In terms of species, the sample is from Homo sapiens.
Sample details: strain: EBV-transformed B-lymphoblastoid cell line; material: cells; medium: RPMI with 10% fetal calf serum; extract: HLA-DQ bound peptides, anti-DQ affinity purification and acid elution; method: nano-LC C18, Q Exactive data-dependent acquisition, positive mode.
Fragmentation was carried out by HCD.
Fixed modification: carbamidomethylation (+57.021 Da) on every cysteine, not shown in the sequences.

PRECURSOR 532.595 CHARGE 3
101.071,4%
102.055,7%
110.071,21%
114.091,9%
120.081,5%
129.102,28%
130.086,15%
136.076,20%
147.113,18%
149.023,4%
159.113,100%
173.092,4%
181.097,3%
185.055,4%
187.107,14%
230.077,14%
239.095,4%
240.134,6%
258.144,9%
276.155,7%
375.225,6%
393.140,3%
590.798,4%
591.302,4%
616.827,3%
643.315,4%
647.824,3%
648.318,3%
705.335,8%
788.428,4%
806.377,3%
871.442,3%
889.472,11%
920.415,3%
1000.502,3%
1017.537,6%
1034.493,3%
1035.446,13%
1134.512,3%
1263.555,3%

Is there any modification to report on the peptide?
Negative.

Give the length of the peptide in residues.
Residue count: 14.

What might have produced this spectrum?
SVDNYQTARADVEK - 0.99

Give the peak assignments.
159.113 is a2 | 129.102 is y1-H2O | 136.076 is immonium Y | 147.113 is y1 | 130.086 is y1-NH3 | 187.107 is b2 | 230.077 is internal DN | 889.472 is y8 | 258.144 is y2-H2O | 705.335 is y12++ | 276.155 is y2 | 102.055 is immonium E | 375.225 is y3 | 1017.537 is y9 | 788.428 is y7 | 591.302 is y10++ M+1 | 590.798 is y10++ | 173.092 is internal TA | 101.071 is immonium Q | 1000.502 is y9-NH3 | 393.140 is internal DNY | 647.824 is y11++

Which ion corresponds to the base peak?
m/z 159.113 represents a2, namely the first 2 residues (SV), charge 1+, minus CO.

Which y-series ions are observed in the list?
y1, y2, y3, y7, y8, y9, y10, y11 and y12.